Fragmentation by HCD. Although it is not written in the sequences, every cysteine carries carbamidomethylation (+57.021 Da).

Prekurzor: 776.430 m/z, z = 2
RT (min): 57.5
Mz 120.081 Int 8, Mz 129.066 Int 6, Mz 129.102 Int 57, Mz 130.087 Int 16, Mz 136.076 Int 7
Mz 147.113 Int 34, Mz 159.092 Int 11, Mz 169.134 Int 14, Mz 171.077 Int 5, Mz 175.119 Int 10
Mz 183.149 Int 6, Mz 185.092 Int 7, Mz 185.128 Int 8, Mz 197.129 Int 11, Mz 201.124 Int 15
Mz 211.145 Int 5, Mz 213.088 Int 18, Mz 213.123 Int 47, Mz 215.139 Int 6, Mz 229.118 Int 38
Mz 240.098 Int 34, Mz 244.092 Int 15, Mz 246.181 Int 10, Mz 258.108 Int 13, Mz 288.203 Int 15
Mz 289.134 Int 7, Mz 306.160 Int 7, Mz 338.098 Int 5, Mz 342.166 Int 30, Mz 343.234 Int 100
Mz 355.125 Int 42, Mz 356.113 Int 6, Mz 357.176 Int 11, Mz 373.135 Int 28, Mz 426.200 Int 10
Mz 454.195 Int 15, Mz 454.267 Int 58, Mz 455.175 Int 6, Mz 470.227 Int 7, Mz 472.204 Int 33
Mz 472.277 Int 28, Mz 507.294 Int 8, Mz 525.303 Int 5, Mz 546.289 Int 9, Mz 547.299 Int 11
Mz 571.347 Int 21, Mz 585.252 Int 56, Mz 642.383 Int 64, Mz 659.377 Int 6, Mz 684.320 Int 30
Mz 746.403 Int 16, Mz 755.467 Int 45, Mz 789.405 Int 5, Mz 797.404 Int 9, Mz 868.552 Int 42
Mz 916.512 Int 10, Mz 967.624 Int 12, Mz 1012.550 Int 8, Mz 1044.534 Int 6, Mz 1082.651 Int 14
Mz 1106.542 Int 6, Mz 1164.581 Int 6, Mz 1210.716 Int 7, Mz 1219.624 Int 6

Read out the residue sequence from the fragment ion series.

The precursor ion (m/z 776.430, charge 2+) has a neutral mass of 1550.845 Da.

Reading from the C-terminal end, the y series starts at water plus a proton (19.018):
y1 147.113: +128.095 = K
y2 246.181: +99.068 = V
y3 343.234: +97.053 = P
y4 472.277: +129.043 = E
y5 571.347: +99.070 = V
y6 642.383: +71.036 = A
y7 755.467: +113.084 = L/I
y8 868.552: +113.085 = L/I
y9 967.624: +99.072 = V
y10 1082.651: +115.027 = D
y11 1210.716: +128.065 = Q
What remains between the final y ion and the whole peptide (MH+)? 341.14 = unidentified residues

Start at 1.007 (a proton) and follow the b series from the N-terminus:
b(n) 213.123: +212.116 = unidentified residues
b(n) 342.166: +129.043 = E
b(n) 470.227: +128.061 = Q
b(n) 585.252: +115.025 = D
b(n) 684.320: +99.068 = V
b(n) 797.404: +113.084 = L/I

Together the steps give [gap 212.116]EQDVLLAVEPVK, with each open stretch written as its mass. L is written for L/I.

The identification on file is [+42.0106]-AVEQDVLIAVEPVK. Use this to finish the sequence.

[+42.0106]-AV weighs 212.116, for the gap of 212.116.
The peptide's calculated mass is 1550.856 Da.

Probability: 90%
Annotated peaks: y1-18 129.102, y1-17 130.087, y1 147.113, PV-28 internal 169.134, a2 185.128, PV internal 197.129, VE-28 internal 201.124, b2 213.123, VE internal 229.118, EQ-18 internal 240.098, QD internal 244.092, y2 246.181, EQ internal 258.108, b3 342.166, y3 343.234, EQD-18 internal 355.125, VEQ internal 357.176, EQD internal 373.135, y4-18 454.267, b4 470.227, VEQD internal 472.204, y4 472.277, y5 571.347, b5 585.252, y6 642.383, b6 684.320, y7 755.467, b7 797.404, y8 868.552, y9 967.624, y10 1082.651, y11 1210.716